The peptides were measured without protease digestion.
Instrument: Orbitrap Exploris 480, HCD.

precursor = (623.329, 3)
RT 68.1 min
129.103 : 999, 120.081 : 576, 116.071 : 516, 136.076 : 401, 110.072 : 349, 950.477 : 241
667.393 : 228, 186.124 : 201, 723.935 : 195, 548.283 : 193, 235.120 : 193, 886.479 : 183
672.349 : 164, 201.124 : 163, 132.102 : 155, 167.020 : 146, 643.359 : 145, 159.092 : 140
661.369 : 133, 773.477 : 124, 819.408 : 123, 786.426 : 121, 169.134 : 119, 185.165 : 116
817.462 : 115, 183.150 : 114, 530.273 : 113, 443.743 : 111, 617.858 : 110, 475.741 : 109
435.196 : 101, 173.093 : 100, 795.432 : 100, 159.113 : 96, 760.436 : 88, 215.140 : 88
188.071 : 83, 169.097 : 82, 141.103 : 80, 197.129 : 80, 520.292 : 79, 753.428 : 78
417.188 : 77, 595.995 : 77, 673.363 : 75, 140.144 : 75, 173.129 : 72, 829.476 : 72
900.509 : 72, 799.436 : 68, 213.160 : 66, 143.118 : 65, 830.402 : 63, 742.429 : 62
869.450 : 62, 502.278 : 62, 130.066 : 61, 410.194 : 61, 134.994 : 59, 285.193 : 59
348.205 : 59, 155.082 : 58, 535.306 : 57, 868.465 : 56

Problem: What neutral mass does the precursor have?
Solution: A neutral mass of 1866.965 Da follows from (m/z − 1.00728) × 3.

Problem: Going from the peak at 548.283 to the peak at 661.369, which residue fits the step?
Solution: The difference is 113.086, which corresponds to leucine or isoleucine (L/I), residue mass 113.084.

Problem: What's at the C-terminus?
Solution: Leucine or isoleucine, symbol L/I.

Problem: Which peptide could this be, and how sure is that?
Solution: EAPHIIVGTPGRVFDM(ox)L
Chance of being right: 0.99
Lower-ranked matches: n/a

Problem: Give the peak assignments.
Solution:
F immonium: 120.081
H immonium: 110.072
y8: 950.477
b5: 548.283
y8-CH4SO: 886.479
internal-PGRVFD: 672.349
y1: 132.102
b6-H2O: 643.359
b6: 661.369
b15-H2O 2+: 786.426
b8: 817.462
b5-H2O: 530.273
y8-CH4SO 2+: 443.743
y8 2+: 475.741
b4: 435.196
a2: 173.093
b15 2+: 795.432
b7: 760.436
y2-CH4SO: 215.140
a5: 520.292
b4-H2O: 417.188
b9-H2O: 900.509
b8-H2O: 799.436
b7-H2O: 742.429
internal-PHI: 348.205

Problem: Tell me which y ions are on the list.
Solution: y1 and y8.

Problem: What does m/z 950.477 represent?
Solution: m/z 950.477 is y8: the last 8 residues (PGRVFDML), charge 1+.

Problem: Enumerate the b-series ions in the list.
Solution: b4, b5, b6, b7, b8 and b15.

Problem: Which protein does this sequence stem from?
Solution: Eukaryotic initiation factor 4A-I (EIF4A1, P60842, Homo sapiens), residues 150 to 166.